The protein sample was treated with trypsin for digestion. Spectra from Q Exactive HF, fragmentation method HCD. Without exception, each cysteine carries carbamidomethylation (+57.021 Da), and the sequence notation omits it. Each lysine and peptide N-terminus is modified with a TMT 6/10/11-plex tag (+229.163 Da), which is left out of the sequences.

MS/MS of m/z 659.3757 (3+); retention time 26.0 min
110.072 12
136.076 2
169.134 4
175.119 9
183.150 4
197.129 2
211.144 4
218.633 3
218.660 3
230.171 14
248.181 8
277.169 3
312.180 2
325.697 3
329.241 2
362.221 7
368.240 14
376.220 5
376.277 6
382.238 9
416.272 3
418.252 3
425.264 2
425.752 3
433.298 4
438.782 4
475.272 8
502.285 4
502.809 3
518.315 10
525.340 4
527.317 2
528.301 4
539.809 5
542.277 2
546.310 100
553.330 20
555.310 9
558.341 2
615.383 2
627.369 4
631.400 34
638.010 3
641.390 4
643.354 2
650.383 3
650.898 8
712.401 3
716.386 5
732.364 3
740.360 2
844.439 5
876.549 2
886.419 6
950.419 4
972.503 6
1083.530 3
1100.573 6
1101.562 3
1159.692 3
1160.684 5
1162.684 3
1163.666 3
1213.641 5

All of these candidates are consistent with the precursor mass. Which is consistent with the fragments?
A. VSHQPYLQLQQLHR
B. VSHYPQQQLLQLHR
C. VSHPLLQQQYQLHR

Pick C, VSHPLLQQQYQLHR.

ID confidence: 99%
Peaks accounted for: 110.072: immonium H, 136.076: immonium Y, 175.119: y1, 230.171: cleaved tag, 277.169: b3++, 312.180: y2, 325.697: b4++, 329.241: b1, 382.238: b5++, 416.272: b2, 425.264: y3, 438.782: b6++, 502.809: b7++, 525.340: a3, 542.277: y8-NH3++, 553.330: b3, 650.383: b4, 712.401: b10++, 716.386: y5, 844.439: y6, 876.549: b6, 972.503: y7, 1083.530: y8-NH3, 1100.573: y8, 1213.641: y9